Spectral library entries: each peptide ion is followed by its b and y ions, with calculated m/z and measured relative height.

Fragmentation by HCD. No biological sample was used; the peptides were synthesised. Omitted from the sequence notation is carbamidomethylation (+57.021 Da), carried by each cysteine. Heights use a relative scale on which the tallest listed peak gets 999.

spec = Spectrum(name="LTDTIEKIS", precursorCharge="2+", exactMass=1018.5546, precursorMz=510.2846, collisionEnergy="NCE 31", peaks={906.478: (669, "y8"), 805.430: (749, "y7"), 801.435: (480, "b7"), 690.403: (460, "y6"), 673.340: (280, "b6"), 589.356: (270, "y5"), 476.271: (619, "y4"), 431.214: (290, "b4"), 347.229: (519, "y3"), 330.166: (360, "b3"), 219.134: (140, "y2"), 215.139: (999, "b2"), 106.050: (150, "y1")})

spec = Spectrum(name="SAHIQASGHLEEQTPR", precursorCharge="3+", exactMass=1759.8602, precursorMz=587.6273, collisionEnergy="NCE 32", peaks={1352.655: (23, "y12"), 1224.597: (92, "y11"), 1153.560: (69, "y10"), 1066.528: (57, "y9"), 1009.506: (34, "y8"), 889.427: (80, "b9"), 872.447: (585, "y7"), 837.421: (11, "y15++"), 801.903: (103, "y14++"), 759.363: (907, "y6"), 752.369: (172, "b8"), 733.373: (585, "y13++"), 695.347: (57, "b7"), 694.831: (23, "b13++"), 676.831: (344, "y12++"), 630.802: (57, "b12++"), 630.321: (471, "y5"), 612.802: (299, "y11++"), 608.315: (69, "b6"), 577.283: (218, "y10++"), 566.281: (172, "b11++"), 537.278: (126, "b5"), 533.767: (92, "y9++"), 505.257: (218, "y8++"), 501.759: (92, "b10++"), 501.278: (253, "y4"), 445.217: (608, "b9++"), 436.727: (34, "y7++"), 409.219: (230, "b4"), 373.219: (115, "y3"), 296.135: (999, "b3"), 272.172: (172, "y2"), 175.119: (57, "y1"), 159.076: (57, "b2")})

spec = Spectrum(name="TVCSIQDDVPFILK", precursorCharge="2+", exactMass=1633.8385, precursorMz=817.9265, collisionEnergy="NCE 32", peaks={1434.730: (160, "y12"), 1274.699: (220, "y11"), 1187.667: (180, "y10"), 1074.583: (450, "y9"), 946.524: (340, "y8"), 919.383: (10, "b8"), 831.497: (150, "y7"), 717.869: (20, "y12++"), 716.471: (190, "y6"), 617.402: (999, "y5"), 520.349: (40, "y4"), 448.186: (70, "b4"), 373.281: (120, "y3"), 361.154: (300, "b3"), 260.197: (230, "y2"), 201.123: (320, "b2"), 147.113: (120, "y1")})

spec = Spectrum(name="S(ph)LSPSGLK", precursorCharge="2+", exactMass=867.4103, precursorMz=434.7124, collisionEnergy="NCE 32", peaks={701.419: (50, "y7"), 588.335: (999, "y6"), 501.303: (929, "y5"), 404.250: (370, "y4"), 368.122: (50, "b3"), 317.218: (190, "y3"), 294.671: (60, "y6++"), 281.090: (150, "b2"), 260.197: (110, "y2"), 251.155: (80, "y5++"), 147.113: (789, "y1")})

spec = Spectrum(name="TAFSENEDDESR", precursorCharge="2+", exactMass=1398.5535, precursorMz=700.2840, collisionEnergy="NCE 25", peaks={1298.513: (10, "y11"), 1227.476: (420, "y10"), 1080.408: (929, "y9"), 993.376: (340, "y8"), 864.333: (500, "y7"), 779.321: (30, "b7"), 750.290: (190, "y6"), 650.278: (40, "b6"), 649.760: (70, "y11++"), 621.247: (250, "y5"), 614.242: (999, "y10++"), 540.707: (50, "y9++"), 536.235: (60, "b5"), 506.221: (100, "y4"), 497.191: (30, "y8++"), 407.193: (80, "b4"), 391.194: (70, "y3"), 320.160: (230, "b3"), 262.151: (100, "y2"), 175.119: (40, "y1"), 173.092: (450, "b2")})